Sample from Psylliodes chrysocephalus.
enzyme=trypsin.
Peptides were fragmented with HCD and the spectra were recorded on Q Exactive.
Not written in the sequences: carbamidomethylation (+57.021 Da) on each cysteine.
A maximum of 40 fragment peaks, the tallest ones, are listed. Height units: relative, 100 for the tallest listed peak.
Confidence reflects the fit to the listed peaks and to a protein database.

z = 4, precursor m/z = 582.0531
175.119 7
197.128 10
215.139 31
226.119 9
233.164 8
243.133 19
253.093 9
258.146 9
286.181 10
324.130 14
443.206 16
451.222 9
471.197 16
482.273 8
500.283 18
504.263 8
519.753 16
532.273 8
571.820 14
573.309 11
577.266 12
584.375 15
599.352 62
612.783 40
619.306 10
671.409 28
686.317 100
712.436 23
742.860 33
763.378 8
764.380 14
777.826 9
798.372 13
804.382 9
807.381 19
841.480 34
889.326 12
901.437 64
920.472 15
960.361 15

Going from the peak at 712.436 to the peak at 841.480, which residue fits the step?
The observed gap, 129.044, agrees with the residue mass of glutamate (E), 129.043.

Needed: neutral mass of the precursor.
Take the m/z, subtract 1.00728, multiply what remains by 4, and you get 2324.183 Da.

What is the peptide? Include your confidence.
* GSNKLVIEIFADHPGQSGGAAEK	almost certain, 99%

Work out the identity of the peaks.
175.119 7 ?
197.128 10 ?
215.139 31 int(IE-CO)
226.119 9 ?
233.164 8 ?
243.133 19 int(IE)
253.093 9 int(DH)
258.146 9 y2-H2O
286.181 10 ?
324.130 14 int(ADH)
443.206 16 ?
451.222 9 y10²⁺
471.197 16 int(FADH)
482.273 8 b5-H2O
500.283 18 b5
504.263 8 ?
519.753 16 y11²⁺
532.273 8 y6
571.820 14 ?
573.309 11 ?
577.266 12 y12²⁺
584.375 15 ?
599.352 62 b6
612.783 40 y13²⁺
619.306 10 y7
671.409 28 ?
686.317 100 y14²⁺
712.436 23 b7
742.860 33 y15²⁺
763.378 8 ?
764.380 14 ?
777.826 9 ?
798.372 13 y16-H2O²⁺
804.382 9 y9
807.381 19 y16²⁺
841.480 34 b8
889.326 12 ?
901.437 64 y10
920.472 15 ?
960.361 15 ?

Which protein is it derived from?
Myosin heavy chain, muscle (PSYICH_LOCUS1747, A0A9P0CBR1), residues 612 to 634.

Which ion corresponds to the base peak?
The identity of the m/z 686.317 peak is y14²⁺: the last 14 residues (FADHPGQSGGAAEK), charge 2+.

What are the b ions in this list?
b5, b6, b7 and b8.